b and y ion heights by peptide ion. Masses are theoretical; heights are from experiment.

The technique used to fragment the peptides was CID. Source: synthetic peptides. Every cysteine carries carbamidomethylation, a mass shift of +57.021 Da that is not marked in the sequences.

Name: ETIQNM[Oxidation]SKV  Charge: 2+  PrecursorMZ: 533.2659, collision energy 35
474.726(100) "b8++"
594.292(100) "y5"
722.350(47) "y6"
480.249(35) "y4"
418.221(32) "y7++"
333.213(31) "y3"
820.351(27) "b7"
246.181(25) "y2"
835.434(22) "y7"
361.679(20) "y6++"
472.240(19) "b4"
948.445(9) "b8"
468.745(8) "y8++"
231.098(6) "b2"
586.283(6) "b5"
733.319(6) "b6"
344.182(4) "b3"
936.482(1) "y8"

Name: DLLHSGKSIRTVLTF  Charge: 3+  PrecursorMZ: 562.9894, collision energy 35
761.441(100) "b14++"
710.917(50) "b13++"
554.317(20) "b10++"
729.925(9) "y13++"
654.375(9) "b12++"
267.134(7) "y2"
166.086(6) "y1"
673.383(4) "y12++"
751.410(3) "b7"
476.267(3) "b9++"
229.118(3) "b2"
380.218(3) "y3"
604.841(3) "b11++"
604.854(3) "y11++"
479.261(2) "b4"
479.286(2) "y4"
376.208(2) "b7++"
736.435(1) "y6"
468.779(1) "y8++"
623.315(1) "b6"
786.467(1) "y14++"
342.202(1) "b3"
419.725(1) "b8++"
580.334(1) "y5"
936.551(1) "y8"
849.519(1) "y7"
240.134(1) "b4++"
425.263(1) "y7++"
838.442(1) "b8"
312.161(1) "b6++"
566.293(1) "b5"
951.526(1) "b9"
1064.646(1) "y9"
1121.668(1) "y10"
1307.743(1) "b12"

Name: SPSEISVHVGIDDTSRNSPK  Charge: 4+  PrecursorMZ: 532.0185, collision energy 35
647.661(100) "y18+++"
510.241(79) "y9++"
575.636(45) "y16+++"
514.251(19) "b5"
644.828(18) "y12++"
395.214(18) "y7++"
595.294(16) "y11++"
680.012(16) "y19+++"
419.209(13) "b8++"
806.408(12) "y15++"
497.254(10) "b10++"
452.728(10) "y8++"
475.908(10) "y13+++"
618.650(9) "y17+++"
713.358(8) "y13++"
862.950(8) "y16++"
185.092(7) "b2"
668.823(6) "b13++"
611.309(5) "b12++"
272.124(4) "b3"
468.743(4) "b9++"
401.167(4) "b4"
537.941(4) "y15+++"
566.783(3) "y10++"
445.241(3) "y4"
430.221(3) "y12+++"
553.796(3) "b11++"
627.969(2) "b18+++"
688.374(2) "y6"
762.862(2) "b15++"
762.892(2) "y14++"
201.119(2) "y5+++"
719.346(2) "b14++"
244.166(2) "y2"
660.320(2) "b19+++"
837.410(2) "b8"
601.283(1) "b6"
601.342(1) "y5"
789.421(1) "y7"
700.351(1) "b7"
331.198(1) "y3"
397.198(1) "y11+++"
560.944(1) "b16+++"
340.497(1) "y9+++"
230.129(1) "y6+++"
223.124(1) "y4++"
936.479(1) "b9"
302.154(1) "y8+++"
378.191(1) "y10+++"
904.448(1) "y8"
301.174(1) "y5++"
263.812(1) "y7+++"
897.935(1) "b17++"
166.102(1) "y3++"
941.451(1) "b18++"
1019.475(1) "y9"
1019.514(1) "y19++"
927.471(1) "y17++"
970.987(1) "y18++"
993.500(1) "b10"
1288.649(1) "y12"
1106.584(1) "b11"
1189.581(1) "y11"

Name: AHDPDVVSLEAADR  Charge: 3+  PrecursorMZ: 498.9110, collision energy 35
532.256(100) "b10++"
561.263(84) "y5"
432.220(74) "y4"
567.775(66) "b11++"
467.735(55) "b9++"
361.183(51) "y3"
603.293(45) "b12++"
761.379(28) "y7"
381.193(26) "y7++"
734.347(26) "b7"
367.677(25) "b7++"
411.193(20) "b8++"
290.146(20) "y2"
635.278(20) "b6"
674.347(13) "y6"
660.807(12) "b13++"
337.677(11) "y6++"
821.379(10) "b8"
430.727(8) "y8++"
934.463(5) "b9"
480.261(4) "y9++"
175.119(4) "y1"
281.135(3) "y5++"
318.143(2) "b6++"
421.183(2) "b4"
536.210(2) "b5"
324.130(1) "b3"
211.095(1) "b4++"
860.447(1) "y8"
643.815(1) "y12++"
537.775(1) "y10++"
586.301(1) "y11++"
1063.505(1) "b10"
209.103(1) "b2"
216.614(1) "y4++"
712.344(1) "y13++"
181.095(1) "y3++"

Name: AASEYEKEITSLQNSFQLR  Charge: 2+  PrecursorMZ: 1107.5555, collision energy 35
1193.627(100) "y10"
1435.754(59) "y12"
1306.711(58) "y11"
1092.580(48) "y9"
892.464(38) "y7"
1021.484(35) "b9"
908.400(29) "b8"
1005.548(25) "y8"
764.405(23) "y6"
1563.849(22) "y13"
1036.518(15) "y17++"
928.481(13) "y15++"
1322.647(11) "b12"
1564.749(10) "b14"
650.362(9) "y5"
1692.891(9) "y14"
782.428(8) "y13++"
1450.706(8) "b13"
651.262(8) "b6"
1122.531(7) "b10"
1209.563(6) "b11"
779.357(6) "b7"
563.330(5) "y4"
846.949(4) "y14++"
993.002(4) "y16++"
416.262(3) "y3"
1798.849(2) "b16"
522.219(2) "b5"
1926.908(2) "b17"
1020.500(2) "b18++"
1855.955(2) "y15"
963.958(2) "b17++"
1651.781(1) "b15"
605.285(1) "b11++"
826.394(1) "b15++"
718.381(1) "y12++"
597.317(1) "y10++"
359.156(1) "b4"
511.245(1) "b9++"
1984.997(1) "y16"

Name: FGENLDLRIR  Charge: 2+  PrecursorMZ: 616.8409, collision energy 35
557.388(100) "y4"
450.275(54) "y7++"
676.294(29) "b6"
1058.563(12) "b9"
945.479(11) "b8"
543.307(9) "y9++"
672.415(9) "y5"
288.203(7) "y2"
448.183(6) "b4"
561.267(6) "b5"
514.796(5) "y8++"
334.140(4) "b3"
205.097(3) "b2"
444.304(3) "y3"
393.253(3) "y6++"
785.499(2) "y6"
175.119(2) "y1"
336.711(2) "y5++"
899.542(1) "y7"
789.378(1) "b7"
473.243(1) "b8++"
1085.606(1) "y9"
1028.585(1) "y8"

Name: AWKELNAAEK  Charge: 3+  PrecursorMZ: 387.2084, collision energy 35
451.751(100) "y8++"
544.790(33) "y9++"
258.124(29) "b2"
258.134(29) "b4++"
418.230(20) "y4"
347.193(14) "y3"
532.273(9) "y5"
371.698(6) "b6++"
515.261(4) "b4"
314.676(4) "b5++"
774.399(4) "y7"
628.345(4) "b5"
147.113(3) "y1"
407.216(2) "b7++"
507.256(2) "b9++"
276.155(2) "y2"
442.735(2) "b8++"
209.618(2) "y4++"
266.640(2) "y5++"
323.182(1) "y6++"
645.357(1) "y6"
742.388(1) "b6"
174.100(1) "y3++"
884.462(1) "b8"
813.425(1) "b7"
902.494(1) "y8"
387.703(1) "y7++"

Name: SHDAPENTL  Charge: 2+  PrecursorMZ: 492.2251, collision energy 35
426.678(100) "b8++"
852.348(17) "b8"
751.301(14) "b7"
411.162(13) "b4"
573.288(11) "y5"
233.150(8) "y2"
637.258(7) "b6"
347.193(2) "y3"
376.154(2) "b7++"
225.098(1) "b2"
508.215(1) "b5"
476.235(1) "y4"
340.125(1) "b3"
448.709(1) "y8++"
319.132(1) "b6++"
759.352(1) "y7"
644.325(1) "y6"

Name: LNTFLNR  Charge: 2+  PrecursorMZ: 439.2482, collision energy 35
650.362(100) "y5"
228.134(50) "b2"
549.314(38) "y4"
402.246(31) "y3"
329.182(19) "b3"
289.162(9) "y2"
764.405(8) "y6"
476.250(6) "b4"
589.334(4) "b5"
175.119(2) "y1"
325.685(2) "y5++"
382.706(2) "y6++"
703.377(2) "b6"
275.161(1) "y4++"

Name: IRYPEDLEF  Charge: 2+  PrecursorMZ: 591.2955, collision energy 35
508.756(100) "b8++"
1016.505(51) "b8"
887.462(29) "b7"
444.235(9) "b7++"
912.399(9) "y7"
774.378(9) "b6"
659.351(6) "b5"
433.256(6) "b3"
270.192(6) "b2"
749.335(5) "y6"
295.129(5) "y2"
408.213(2) "y3"
523.240(2) "y4"
387.693(1) "b6++"
166.086(1) "y1"
530.309(1) "b4"
652.282(1) "y5"
1068.500(1) "y8"
534.753(1) "y8++"
330.179(1) "b5++"

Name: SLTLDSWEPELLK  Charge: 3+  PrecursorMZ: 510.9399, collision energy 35
599.376(100) "y5"
665.848(92) "y11++"
457.753(88) "y7++"
300.192(64) "y5++"
501.269(32) "y8++"
502.324(24) "y4"
201.123(18) "b2"
914.498(17) "y7"
728.419(13) "y6"
615.324(5) "y10++"
302.171(4) "b3"
260.197(3) "y2"
558.782(3) "y9++"
932.436(2) "b8"
803.393(2) "b7"
415.255(2) "b4"
373.281(2) "y3"
617.314(2) "b6"
722.390(2) "y12++"
187.144(1) "y3++"
1116.557(1) "y9"
530.282(1) "b5"
147.113(1) "y1"
1001.530(1) "y8"
1271.615(1) "b11"